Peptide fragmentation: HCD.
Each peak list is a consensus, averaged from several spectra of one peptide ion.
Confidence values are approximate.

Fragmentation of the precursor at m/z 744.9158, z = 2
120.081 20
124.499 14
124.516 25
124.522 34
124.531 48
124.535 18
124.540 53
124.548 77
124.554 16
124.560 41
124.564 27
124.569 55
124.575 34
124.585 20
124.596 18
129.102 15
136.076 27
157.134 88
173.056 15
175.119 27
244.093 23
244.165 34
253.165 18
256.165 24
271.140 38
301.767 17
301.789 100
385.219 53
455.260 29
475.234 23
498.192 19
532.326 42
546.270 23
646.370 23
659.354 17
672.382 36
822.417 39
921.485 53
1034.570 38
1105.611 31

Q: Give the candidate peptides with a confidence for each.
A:
#1 AIAQAIVYLAC[Carbamidomethyl]APK (0.99)

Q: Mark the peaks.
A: 244.165 y2; 475.234 y4; 546.270 y5; 659.354 y6; 822.417 y7; 921.485 y8; 1034.570 y9; 1105.611 y10; 256.165 b3; 455.260 b5; 129.102 y1-18; 157.134 a2; 271.140 AQA internal; 136.076 immonium Y